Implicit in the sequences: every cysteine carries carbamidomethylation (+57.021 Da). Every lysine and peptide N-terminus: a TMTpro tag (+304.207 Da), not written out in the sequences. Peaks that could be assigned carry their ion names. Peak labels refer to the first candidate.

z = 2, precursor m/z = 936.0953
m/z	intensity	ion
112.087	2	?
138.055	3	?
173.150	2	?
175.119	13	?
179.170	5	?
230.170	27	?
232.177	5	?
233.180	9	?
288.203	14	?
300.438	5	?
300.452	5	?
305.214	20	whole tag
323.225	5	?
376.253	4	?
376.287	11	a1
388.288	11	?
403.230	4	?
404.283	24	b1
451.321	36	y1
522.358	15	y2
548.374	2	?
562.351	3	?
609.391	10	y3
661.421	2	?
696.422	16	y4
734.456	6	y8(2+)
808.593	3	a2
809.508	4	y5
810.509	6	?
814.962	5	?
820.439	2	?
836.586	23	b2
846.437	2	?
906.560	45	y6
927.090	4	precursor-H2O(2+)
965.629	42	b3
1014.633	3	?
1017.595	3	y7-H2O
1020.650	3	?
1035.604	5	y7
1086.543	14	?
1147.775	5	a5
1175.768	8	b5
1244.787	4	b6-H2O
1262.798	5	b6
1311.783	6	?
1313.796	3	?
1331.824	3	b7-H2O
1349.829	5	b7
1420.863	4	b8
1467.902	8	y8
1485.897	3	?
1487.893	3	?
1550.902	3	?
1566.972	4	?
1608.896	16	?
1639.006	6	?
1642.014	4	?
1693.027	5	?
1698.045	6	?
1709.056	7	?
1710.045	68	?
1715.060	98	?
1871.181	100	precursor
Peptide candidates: {"VKEPLSSAK": "high"}
Modified residues: only the fixed ones; Precursor mass error: +2.7 ppm; Bond coverage: 8 of 8; Protein: Cardiomyopathy-associated protein 5 (CMYA5, Q8N3K9); Residues: 2881-2889; Neutral mass: 1870.176 Da; Order taken from the database: none

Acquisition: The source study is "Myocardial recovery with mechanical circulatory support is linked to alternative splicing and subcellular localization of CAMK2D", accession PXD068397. Sample from Homo sapiens. Digestion enzyme: trypsin. Analysis was carried out on Q Exactive HF-X. Processing: isotope clusters collapsed and converted to charge 1; other peaks left as measured.